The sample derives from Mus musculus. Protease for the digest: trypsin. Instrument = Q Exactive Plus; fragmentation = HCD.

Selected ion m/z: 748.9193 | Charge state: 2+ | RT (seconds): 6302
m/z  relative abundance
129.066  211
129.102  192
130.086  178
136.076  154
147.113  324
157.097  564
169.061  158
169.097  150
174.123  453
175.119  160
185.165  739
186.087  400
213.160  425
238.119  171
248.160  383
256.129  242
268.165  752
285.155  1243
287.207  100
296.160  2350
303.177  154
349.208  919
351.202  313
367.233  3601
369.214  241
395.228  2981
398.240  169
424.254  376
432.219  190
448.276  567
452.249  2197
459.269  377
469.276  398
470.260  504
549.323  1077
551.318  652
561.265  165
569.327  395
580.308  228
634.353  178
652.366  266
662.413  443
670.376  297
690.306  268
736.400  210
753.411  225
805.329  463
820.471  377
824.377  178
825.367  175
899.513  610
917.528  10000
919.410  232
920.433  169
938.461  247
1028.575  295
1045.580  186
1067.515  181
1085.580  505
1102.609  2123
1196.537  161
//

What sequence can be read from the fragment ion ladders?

For precursor m/z 748.9193 and charge 2+: neutral mass 1495.824 Da.

With water plus a proton (19.018) as the starting point, the y ladder from the C-terminus reads:
y1 147.113: +128.095 = K
y2 248.160: +101.047 = T
y3 349.208: +101.048 = T
y4 448.276: +99.068 = V
y5 549.323: +101.047 = T
y6 662.413: +113.090 = L/I
y8 820.471: +158.058 = a gap, perhaps A + S, or G + T
y9 917.528: +97.057 = P
y10 1045.580: +128.052 = Q
y11 1102.609: +57.029 = G
Intact peptide (MH+) less the final y ion: 394.22 = a gap of unknown composition

From the N-terminus, the b series, with one proton (1.007) as its origin:
b(n) 296.160: +295.153 = a gap of unknown composition
b(n) 395.228: +99.068 = V
b(n) 452.249: +57.021 = G
b(n) 580.308: +128.059 = Q

Partial sequence: <295.153>VGQP<158.058>LTVTTK. Read L as L or I.

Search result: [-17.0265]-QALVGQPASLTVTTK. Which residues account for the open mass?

Gap 295.153 -> [-17.0265]-QAL (295.153)
Gap 158.058 -> AS (158.069)
Calculated mass 1495.825 Da; observed 1495.824 Da.

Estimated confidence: 99%
Fragment annotation: 129.10: y1-H2O; 130.09: y1-NH3; 147.11: y1; 157.10: internal VG; 169.10: internal PA; 185.17: internal LV-CO; 186.09: internal GQ; 213.16: internal LV; 238.12: internal PAS-H2O; 248.16: y2; 256.13: internal PAS; 268.17: a3; 285.16: internal VGQ; 296.16: b3; 349.21: y3; 367.23: a4; 369.21: internal PASL; 395.23: b4; 398.24: internal LVGQ; 424.25: a5; 448.28: y4; 452.25: b5; 459.27: y9(2+); 470.26: internal PASLT; 549.32: y5; 569.33: internal PASLTV; 580.31: b6; 662.41: y6; 820.47: y8; 899.51: y9-H2O; 917.53: y9; 1045.58: y10; 1085.58: y11-NH3; 1102.61: y11